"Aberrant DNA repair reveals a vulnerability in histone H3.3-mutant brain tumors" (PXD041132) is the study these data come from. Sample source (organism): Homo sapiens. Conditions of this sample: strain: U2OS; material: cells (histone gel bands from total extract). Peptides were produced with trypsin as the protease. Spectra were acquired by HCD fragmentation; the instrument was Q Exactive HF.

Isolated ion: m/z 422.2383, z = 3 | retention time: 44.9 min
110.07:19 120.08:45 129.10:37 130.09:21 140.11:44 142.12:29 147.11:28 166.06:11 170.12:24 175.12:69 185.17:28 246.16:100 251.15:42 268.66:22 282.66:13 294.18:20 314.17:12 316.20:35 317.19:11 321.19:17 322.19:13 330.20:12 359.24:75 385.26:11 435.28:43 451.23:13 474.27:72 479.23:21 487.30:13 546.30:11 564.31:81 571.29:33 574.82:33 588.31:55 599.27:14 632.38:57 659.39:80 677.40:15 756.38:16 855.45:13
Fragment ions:
- 175.12: y1 +R
- 246.16: y2 +A
- 359.24: y3 +L
- 474.27: y4 +D
- 588.31: y5 +N
- 251.15: b2 +IH
- 435.28: b3 +K[Propionyl]
- 564.31: b4 +E
- 282.66: b4^2+
- 677.40: b5 +L
- 571.29: y5-NH3
- 546.30: b4-H2O
- 659.39: b5-H2O
- 330.20: b5-H2O^2+
- 314.17: internal K[Propionyl]E
- 322.19: internal HK[Propionyl]
- 451.23: internal HK[Propionyl]E
- 110.07: immonium H
Candidates, best first:
* IHK[Propionyl]ELNDLAR (90%)
Formula: C55H93N17O17 | Error: -0.4 ppm | Bond coverage: 8 of 9 | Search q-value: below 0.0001 | From protein: Ubiquitin-conjugating enzyme E2 D2 (UBE2D2, P62837) | Protein positions: 6-15 | Taxon: Homo sapiens